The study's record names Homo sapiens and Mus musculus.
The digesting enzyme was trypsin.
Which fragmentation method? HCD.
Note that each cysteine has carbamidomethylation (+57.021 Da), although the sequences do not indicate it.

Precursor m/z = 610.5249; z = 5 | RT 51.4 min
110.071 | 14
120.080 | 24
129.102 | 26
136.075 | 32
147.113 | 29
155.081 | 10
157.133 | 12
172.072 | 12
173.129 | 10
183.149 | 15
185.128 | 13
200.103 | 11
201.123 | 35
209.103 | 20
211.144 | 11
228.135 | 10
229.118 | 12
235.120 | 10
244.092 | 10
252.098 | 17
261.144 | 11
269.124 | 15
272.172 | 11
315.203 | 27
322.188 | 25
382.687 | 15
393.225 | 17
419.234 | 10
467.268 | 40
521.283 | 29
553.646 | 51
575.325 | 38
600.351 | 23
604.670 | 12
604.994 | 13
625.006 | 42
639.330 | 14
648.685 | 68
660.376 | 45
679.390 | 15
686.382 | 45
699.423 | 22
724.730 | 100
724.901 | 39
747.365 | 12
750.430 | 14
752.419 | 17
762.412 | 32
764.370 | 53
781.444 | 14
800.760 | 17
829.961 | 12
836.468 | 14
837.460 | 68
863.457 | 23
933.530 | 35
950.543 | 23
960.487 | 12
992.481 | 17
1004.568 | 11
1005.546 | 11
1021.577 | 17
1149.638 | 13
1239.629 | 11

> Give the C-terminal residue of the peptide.
Arginine (R).

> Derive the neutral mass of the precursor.
3047.588 Da; that is (m/z − 1.00728) times 5.

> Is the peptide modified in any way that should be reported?
No, nothing to report.

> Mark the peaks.
y2 +PR	272.172
y5 +LSQ	600.351
y7 +HV	836.468
y8 +P	933.530
y8++	467.268
y9 +A	1004.568
y17+++	625.006
y18+++ +A	648.685
y19+++ +L	686.382
y21+++ +LD	762.412
y22+++ +D	800.760
b2 +AH	209.103
b3 +L	322.188
b4 +A	393.225
b5 +Q	521.283
b5++	261.144
b7 +QD	764.370
b7++	382.687
b9 +LD	992.481
LA-CO internal	157.133
LS-CO internal	173.129
LA internal	185.128
AQ internal	200.103
LS internal	201.123
DL internal	229.118
PH internal	235.120
QD internal	244.092
immonium H	110.071

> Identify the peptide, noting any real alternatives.
AHLAQQDLDLAAEREAALQAPHVLSQPR
Confidence in the match: 99%

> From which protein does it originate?
Transmembrane protein 266 (TMEM266, Q2M3C6, Homo sapiens), residues 256 to 283; number of other genes with the same peptide: 1.

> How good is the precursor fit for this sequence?
Computed m/z 610.5253, giving -0.6 ppm error.

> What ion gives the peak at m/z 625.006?
mz=625.006; ion=y17+++; description=the last 17 residues (AEREAALQAPHVLSQPR), charge 3+

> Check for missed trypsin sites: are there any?
Missed cleavage count: 1; located after R14.